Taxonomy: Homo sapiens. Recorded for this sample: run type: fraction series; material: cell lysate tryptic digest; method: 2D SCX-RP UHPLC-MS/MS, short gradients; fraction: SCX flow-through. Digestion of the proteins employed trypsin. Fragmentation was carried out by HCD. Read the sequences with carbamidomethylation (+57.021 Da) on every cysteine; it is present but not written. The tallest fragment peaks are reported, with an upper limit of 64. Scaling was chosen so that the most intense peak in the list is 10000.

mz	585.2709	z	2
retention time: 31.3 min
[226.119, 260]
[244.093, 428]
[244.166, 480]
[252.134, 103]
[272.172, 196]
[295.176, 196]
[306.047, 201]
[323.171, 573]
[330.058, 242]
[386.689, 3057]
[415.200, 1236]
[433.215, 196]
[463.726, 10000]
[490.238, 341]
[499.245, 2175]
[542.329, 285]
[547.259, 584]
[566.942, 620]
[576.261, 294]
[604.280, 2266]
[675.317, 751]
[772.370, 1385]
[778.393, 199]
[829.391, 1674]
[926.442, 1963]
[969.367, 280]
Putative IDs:
1) (+43.01)-EAPGPAGGGGGGSR (firm)
Elemental formula: C45H72N18O19; Calculated mass: 1168.5221 Da; Mass error: +4.4 ppm; Protein's organism: Homo sapiens; Precursor neutral mass: 1168.527 Da; Residues the ladder does not order: G10-R14
Assignments: int. APG 226.119, b2 244.093, int. PGP 252.134, int. APGP 323.171, y10++ 386.689, y11++ 415.200, y5 433.215, y12++ 463.726, y6 490.238, y13++ 499.245, y7 547.259, precursor-H2O++ 576.261, y8 604.280, y9 675.317, y10 772.370, y11 829.391, y12 926.442